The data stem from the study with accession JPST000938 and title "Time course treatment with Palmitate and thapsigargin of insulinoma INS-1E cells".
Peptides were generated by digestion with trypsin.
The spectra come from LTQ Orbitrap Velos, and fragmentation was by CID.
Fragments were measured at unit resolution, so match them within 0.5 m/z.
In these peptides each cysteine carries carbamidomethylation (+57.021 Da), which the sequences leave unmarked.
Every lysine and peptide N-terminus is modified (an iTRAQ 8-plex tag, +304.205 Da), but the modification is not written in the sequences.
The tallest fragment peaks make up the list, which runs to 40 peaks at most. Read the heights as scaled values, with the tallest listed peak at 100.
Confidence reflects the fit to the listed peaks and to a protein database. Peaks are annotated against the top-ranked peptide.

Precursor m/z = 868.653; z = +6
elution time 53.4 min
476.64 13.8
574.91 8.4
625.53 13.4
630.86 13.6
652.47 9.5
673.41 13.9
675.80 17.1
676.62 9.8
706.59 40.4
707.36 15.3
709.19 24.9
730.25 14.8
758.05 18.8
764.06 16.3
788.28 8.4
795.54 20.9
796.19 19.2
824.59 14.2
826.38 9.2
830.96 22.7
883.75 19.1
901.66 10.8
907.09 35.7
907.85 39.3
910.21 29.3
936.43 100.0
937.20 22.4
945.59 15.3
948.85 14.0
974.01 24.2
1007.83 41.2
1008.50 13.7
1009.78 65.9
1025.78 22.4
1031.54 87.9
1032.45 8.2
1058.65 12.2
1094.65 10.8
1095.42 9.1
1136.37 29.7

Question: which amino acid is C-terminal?
Lysine (K).

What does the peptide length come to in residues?
The peptide is 35 residues long.

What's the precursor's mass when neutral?
Take the m/z, subtract 1.00728, multiply what remains by 6, and you get 5205.874 Da.

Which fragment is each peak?
1009.78,b13^2+
907.85,y11^2+
907.09,y17^3+
910.21,b11^2+
709.19,y7^2+
883.75,y2
945.59,b12^2+
625.53,b6^2+
1094.65,b15^2+
652.47,y6^2+
574.91,b5^2+

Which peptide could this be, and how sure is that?
QSKPVTTPEEIAQVATISANGDKDIGNIISDAM[Oxidation]KK (prob. 99%)